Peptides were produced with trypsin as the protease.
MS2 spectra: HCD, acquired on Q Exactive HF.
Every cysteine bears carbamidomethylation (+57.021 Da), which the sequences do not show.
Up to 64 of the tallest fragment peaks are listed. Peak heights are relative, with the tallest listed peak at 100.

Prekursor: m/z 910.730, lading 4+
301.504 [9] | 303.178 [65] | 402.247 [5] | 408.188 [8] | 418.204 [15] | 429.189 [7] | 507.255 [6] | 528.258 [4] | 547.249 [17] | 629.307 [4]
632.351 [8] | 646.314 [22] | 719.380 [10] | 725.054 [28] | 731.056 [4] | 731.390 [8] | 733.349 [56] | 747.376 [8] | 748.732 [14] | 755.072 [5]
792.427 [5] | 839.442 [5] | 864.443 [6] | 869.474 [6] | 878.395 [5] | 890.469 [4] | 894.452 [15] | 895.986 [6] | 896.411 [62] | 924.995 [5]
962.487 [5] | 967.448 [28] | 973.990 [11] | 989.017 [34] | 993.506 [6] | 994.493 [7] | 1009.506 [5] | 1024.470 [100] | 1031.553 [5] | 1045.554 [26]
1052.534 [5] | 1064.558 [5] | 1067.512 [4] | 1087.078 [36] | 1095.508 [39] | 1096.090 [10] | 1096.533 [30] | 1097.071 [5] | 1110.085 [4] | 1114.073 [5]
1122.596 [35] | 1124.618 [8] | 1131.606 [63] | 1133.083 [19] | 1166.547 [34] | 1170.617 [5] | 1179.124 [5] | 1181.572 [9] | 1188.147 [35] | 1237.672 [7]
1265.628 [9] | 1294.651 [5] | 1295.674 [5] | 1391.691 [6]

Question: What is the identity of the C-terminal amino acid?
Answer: R (arginine).

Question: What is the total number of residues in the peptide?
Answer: A total of 36 residues.

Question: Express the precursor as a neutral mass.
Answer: In daltons, 3638.891, from (m/z − 1.00728) × 4.

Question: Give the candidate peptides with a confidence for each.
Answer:
1) ILTDNGVRPSVLMGHSLGEITALVAAGAYSVEDGAR	99%

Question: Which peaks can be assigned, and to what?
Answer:
mz,ion
1024.47,y10
303.18,y3
1131.61,b22++
896.41,y8
733.35,y7
1095.51,y11
1087.08,b21-H2O++
1122.60,b22-H2O++
1188.15,b23++
989.02,b19++
1166.55,y12
967.45,y9
1045.55,b20++
646.31,y6
547.25,y5
418.20,y4
1096.09,b21++
1265.63,y13
731.39,b21+++ isotope
1237.67,b24++
869.47,b8
895.99,b17++
1179.12,b23-H2O++
839.44,b16++
878.40,y8-H2O
792.43,b23+++
731.06,b21+++

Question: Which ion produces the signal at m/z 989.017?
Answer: The annotation at m/z 989.017 is b19++, which stands for the first 19 residues (ILTDNGVRPSVLMGHSLGE), charge 2+.

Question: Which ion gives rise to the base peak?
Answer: For m/z 1024.470, the assignment is y10: the last 10 residues (GAYSVEDGAR), charge 1+.

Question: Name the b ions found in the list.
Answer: b8, b16, b17, b19, b20, b21, b22, b23 and b24.

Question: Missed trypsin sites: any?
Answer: No.